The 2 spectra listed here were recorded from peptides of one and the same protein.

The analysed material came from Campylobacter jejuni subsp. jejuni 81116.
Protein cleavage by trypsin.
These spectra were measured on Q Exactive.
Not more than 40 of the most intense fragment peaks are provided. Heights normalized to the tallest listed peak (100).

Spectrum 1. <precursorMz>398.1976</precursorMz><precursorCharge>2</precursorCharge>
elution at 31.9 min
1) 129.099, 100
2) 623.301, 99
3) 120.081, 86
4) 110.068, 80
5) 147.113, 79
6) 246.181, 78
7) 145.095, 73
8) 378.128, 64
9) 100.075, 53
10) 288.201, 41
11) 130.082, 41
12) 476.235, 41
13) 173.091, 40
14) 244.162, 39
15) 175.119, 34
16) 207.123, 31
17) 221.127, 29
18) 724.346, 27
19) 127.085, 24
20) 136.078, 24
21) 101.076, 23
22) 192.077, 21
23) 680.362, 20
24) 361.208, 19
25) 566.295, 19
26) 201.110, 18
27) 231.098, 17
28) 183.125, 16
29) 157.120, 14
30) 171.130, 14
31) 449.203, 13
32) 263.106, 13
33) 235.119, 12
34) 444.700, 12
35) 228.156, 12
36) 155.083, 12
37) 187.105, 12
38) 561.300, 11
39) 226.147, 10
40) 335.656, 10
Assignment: ATFDDVK (confidence 99%)
Annotation: 120.081 is imm(F), 145.095 is a(2), 147.113 is y(1), 155.083 is b(2)-H2O, 173.091 is b(2), 246.181 is y(2), 361.208 is y(3), 378.128 is FDD internal, 476.235 is y(4), 623.301 is y(5), 724.346 is y(6)

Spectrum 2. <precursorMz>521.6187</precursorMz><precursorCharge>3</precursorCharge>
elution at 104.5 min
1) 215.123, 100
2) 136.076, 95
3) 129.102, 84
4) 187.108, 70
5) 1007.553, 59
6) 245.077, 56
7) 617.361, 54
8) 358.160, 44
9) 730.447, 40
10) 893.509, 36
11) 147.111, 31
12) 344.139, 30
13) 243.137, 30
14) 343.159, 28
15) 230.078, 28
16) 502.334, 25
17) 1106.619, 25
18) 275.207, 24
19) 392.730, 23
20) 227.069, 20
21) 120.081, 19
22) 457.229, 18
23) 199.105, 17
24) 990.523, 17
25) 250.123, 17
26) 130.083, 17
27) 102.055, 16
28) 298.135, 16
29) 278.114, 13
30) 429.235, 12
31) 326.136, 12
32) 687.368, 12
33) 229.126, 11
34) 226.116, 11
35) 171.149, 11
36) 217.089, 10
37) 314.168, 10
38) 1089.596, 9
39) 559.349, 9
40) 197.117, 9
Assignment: IEDVVNYIDNLKK (confidence 99%)
Annotation: 102.055 is imm(E), 129.102 is y(1)-H2O, 136.076 is imm(Y), 147.111 is y(1), 230.078 is DN internal, 243.137 is b(2), 245.077 is ED internal, 275.207 is y(2), 278.114 is NY internal, 343.159 is IDN internal, 358.160 is b(3), 429.235 is a(4), 457.229 is b(4), 502.334 is y(4), 617.361 is y(5), 730.447 is y(6), 893.509 is y(7), 990.523 is y(8)-NH3, 1007.553 is y(8), 1089.596 is y(9)-NH3, 1106.619 is y(9)

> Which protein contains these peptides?
Acyl carrier protein (acpP, A8FKM8).

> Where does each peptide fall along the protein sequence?
ATFDDVK (2-8), IEDVVNYIDNLKK (65-77).

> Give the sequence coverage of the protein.
20 out of 77 residues (26%).